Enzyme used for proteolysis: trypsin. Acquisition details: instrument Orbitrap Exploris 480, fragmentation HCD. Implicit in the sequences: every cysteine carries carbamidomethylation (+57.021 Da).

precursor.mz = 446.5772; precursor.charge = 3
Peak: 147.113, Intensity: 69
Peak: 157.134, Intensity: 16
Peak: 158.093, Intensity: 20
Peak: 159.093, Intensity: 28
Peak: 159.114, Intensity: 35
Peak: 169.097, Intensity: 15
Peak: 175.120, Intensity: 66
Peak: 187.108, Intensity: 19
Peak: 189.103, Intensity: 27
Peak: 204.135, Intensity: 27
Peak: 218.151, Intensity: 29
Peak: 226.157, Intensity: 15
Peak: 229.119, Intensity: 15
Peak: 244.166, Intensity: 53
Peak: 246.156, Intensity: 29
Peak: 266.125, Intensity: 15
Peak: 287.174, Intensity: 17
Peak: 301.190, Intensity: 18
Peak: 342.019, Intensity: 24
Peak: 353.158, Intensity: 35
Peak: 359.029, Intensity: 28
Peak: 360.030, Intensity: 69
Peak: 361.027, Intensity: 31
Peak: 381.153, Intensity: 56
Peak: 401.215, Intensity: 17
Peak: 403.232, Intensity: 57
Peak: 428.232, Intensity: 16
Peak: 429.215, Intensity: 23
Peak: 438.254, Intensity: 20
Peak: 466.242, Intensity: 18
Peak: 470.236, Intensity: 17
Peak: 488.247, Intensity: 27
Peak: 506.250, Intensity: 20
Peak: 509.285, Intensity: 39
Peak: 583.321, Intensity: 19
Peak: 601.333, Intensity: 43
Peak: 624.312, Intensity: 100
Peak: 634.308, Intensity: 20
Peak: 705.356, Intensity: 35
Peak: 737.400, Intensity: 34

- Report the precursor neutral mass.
  1336.710 Da [(m/z − 1.00728) × 3].

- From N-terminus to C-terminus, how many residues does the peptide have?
  Residues: 13.

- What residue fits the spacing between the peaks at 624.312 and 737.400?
  They sit 113.088 apart, and that matches leucine or isoleucine (L/I) (residue mass 113.084).

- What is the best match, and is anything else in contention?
  SKGQSLIDAGHPK (0.99)

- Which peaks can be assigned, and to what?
  y6 624.312, y1 147.113, DAGH internal 381.153, y2 244.166, b6 601.333, y5 509.285, y7 737.400, b5 488.247, b6-H2O 583.321, b5-H2O 470.236, b4 401.215, y2-H2O 226.157, AGH internal 266.125

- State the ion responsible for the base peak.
  The ion at m/z 624.312 is y6, corresponding to the last 6 residues (DAGHPK), charge 1+.